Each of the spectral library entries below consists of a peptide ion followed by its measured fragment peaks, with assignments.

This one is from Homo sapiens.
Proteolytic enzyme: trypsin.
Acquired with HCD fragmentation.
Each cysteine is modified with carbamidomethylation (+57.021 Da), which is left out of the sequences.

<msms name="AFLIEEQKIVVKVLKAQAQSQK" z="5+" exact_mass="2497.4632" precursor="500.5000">
<mzs>111.08 120.08 122.08 129.10 130.09 134.99 135.08 145.03 147.11 153.08 153.09 166.97 177.00 191.12 199.18 201.12 208.98 219.11 227.18 229.12 233.17 243.13 261.16 273.03 287.08 305.09 313.21 323.01 323.10 392.99 393.99 394.99 447.08 465.09 542.58 542.82 550.83 561.30 570.84 571.10 593.70 614.87 628.31 636.39 636.71 636.80 637.29 642.39 643.05 664.91 679.40 684.33 685.40 693.33 693.83 713.94 714.44 723.10 760.39 770.49 770.98 886.45 888.48 2183.38</mzs>
<intensities>160 668 38 247 46 167 109 92 82 38 1000 37 521 498 383 96 89 147 91 46 149 38 37 33 146 108 72 324 274 45 291 418 73 103 81 120 42 45 149 91 43 72 32 143 81 45 84 38 40 34 220 39 392 38 98 38 91 160 100 35 47 33 43 33</intensities>
<label>"" "Imm-F" "" "y1-18" "y1-17" "" "" "" "y1" "" "" "" "" "a2" "" "" "" "b2" "" "" "" "" "" "" "" "" "" "" "" "" "" "" "" "" "" "" "y10^2+" "y5" "" "" "" "y11^2+" "" "" "" "" "" "y17^3+" "" "" "" "" "y18^3+" "" "" "y13^2+" "" "y19^3+" "y7" "" "" "" "y8" ""</label>
</msms>
Conf.: 99%